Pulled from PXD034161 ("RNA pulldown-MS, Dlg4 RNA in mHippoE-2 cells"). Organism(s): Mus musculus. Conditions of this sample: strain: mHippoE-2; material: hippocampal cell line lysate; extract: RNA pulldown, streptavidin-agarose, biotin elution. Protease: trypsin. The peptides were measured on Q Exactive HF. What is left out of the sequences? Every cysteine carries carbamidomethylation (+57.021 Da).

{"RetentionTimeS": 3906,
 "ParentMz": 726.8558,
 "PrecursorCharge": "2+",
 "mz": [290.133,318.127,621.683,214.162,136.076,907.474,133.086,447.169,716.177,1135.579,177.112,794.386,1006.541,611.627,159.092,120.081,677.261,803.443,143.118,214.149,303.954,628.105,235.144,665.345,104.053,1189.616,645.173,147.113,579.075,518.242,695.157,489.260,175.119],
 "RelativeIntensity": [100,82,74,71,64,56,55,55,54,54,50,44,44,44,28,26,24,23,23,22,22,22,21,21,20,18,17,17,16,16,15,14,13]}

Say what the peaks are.
y1 +K 147.113
y6 665.345
y7 +E 794.386
y8 +L 907.474
y9 +V 1006.541
y10 +E 1135.579
b2 +MW 318.127
b3 +E 447.169
a2 290.133
imm M 104.053
imm W 159.092

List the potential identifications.
MWEVLESTTQTK (very high)

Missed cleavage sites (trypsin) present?
It has none.

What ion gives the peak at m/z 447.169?
m/z 447.169: b3, the first 3 residues (MWE), charge 1+.

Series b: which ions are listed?
b2 and b3.

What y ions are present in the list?
y1, y6, y7, y8, y9 and y10.